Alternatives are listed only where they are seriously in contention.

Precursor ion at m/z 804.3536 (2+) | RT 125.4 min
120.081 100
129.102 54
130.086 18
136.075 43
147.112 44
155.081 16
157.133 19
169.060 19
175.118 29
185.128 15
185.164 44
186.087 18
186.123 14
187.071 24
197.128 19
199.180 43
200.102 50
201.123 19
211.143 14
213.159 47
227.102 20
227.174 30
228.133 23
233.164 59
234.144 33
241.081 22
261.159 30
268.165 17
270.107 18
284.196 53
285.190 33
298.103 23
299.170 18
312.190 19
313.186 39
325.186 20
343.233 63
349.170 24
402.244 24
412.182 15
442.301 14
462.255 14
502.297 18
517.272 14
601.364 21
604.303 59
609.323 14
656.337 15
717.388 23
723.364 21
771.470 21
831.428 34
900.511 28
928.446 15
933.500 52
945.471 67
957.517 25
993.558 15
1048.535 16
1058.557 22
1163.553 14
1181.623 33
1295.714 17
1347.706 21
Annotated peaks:
147.11,y1 +K
234.14,y2 +S
349.17,y3 +D
462.26,y4 +L
609.32,y5 +F
723.36,y6 +N
933.50,y8 +PL
1048.54,y9 +D
1163.55,y10 +D
187.07,b2 +EG
129.10,y1-H2O
130.09,y1-NH3
169.06,b2-H2O
298.10,b3-H2O
325.19,internal PLN
120.08,imm F
Candidate sequences:
1. EGEEDDPLNFLDSK: 0.99
Molecular formula: C68H102N16O29
Calculated monoisotopic mass: 1606.6999 Da
Precursor error: -4.5 ppm
Bonds covered: 10 of 13
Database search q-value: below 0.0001
Source protein: Ribosomal RNA processing 12 homolog (RRP12, A0A671YEZ1)
Protein's organism: Sparus aurata
Neutral mass: 1606.693 Da
Order not shown by the fragments: E1-G2, P7-L8
Likely interfering peptide: AGALLGMSTSYIVPVK, 2+, precursor 803.95. Ions: b3 200.10, b4 313.19, y3 343.23, y4 442.30, y9 993.56, y11 1181.62

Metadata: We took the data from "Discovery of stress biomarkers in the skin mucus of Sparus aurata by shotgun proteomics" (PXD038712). Organism of origin: Sparus aurata. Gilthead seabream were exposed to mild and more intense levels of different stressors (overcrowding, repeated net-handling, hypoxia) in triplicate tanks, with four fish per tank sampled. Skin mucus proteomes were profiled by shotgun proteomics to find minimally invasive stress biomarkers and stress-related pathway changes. Sample conditions: material: skin mucus; treatment: hypoxia. For digestion, trypsin was used. The data come from Q Exactive.